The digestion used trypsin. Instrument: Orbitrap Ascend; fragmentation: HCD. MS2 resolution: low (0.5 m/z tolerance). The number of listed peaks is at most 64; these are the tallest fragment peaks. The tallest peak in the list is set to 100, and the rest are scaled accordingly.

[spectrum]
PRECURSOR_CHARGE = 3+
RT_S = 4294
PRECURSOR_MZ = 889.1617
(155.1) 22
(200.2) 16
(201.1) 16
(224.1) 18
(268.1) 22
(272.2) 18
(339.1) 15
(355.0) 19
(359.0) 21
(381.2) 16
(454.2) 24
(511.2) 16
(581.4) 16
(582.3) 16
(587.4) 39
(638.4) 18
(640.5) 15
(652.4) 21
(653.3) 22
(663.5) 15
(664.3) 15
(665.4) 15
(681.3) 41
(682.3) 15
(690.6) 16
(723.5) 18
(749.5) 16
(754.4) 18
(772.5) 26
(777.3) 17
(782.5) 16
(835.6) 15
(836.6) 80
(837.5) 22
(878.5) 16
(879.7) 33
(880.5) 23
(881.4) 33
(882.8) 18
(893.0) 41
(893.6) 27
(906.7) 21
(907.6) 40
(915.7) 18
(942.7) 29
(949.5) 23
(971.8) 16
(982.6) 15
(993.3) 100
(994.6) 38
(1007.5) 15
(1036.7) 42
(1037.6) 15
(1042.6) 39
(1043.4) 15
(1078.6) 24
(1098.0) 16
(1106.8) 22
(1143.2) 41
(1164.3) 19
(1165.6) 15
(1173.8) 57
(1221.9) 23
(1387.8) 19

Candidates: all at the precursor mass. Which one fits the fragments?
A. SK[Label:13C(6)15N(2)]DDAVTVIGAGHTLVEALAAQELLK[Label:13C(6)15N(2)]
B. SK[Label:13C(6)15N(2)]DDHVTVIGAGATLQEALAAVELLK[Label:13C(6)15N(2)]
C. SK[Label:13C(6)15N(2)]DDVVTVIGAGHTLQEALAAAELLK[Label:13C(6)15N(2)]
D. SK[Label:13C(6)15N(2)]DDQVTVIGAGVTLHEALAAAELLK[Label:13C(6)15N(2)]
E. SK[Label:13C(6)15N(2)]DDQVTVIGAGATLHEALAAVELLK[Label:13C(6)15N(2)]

Option D, SK[Label:13C(6)15N(2)]DDQVTVIGAGVTLHEALAAAELLK[Label:13C(6)15N(2)]. How many b and y ions match? 19 for A, 15 for B, 22 for C, 36 for D and 22 for E.

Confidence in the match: near certain
Peak annotations:
  155.1 y1
  224.1 b2
  268.1 y2
  339.1 b3
  381.2 y3
  454.2 b4
  581.4 y5
  587.4 y11++ or b17+++
  652.4 y6
  653.3 a6
  664.3 b6-NH3
  681.3 b6
  682.3 b6 isotope
  690.6 b14++
  723.5 y7
  772.5 y15++
  782.5 b7
  836.6 y8 or y17++
  879.7 b17++
  881.4 b8
  893.0 y18++
  906.7 b18-H2O++
  907.6 y9
  915.7 b18++
  942.7 y19++
  993.3 y20++
  994.6 b9
  1007.5 b20++
  1036.7 y10
  1037.6 y10 isotope
  1042.6 y21++
  1078.6 b22++
  1106.8 y22++
  1143.2 b23++
  1164.3 y23++
  1173.8 y11
  1221.9 y24++
  1387.8 y13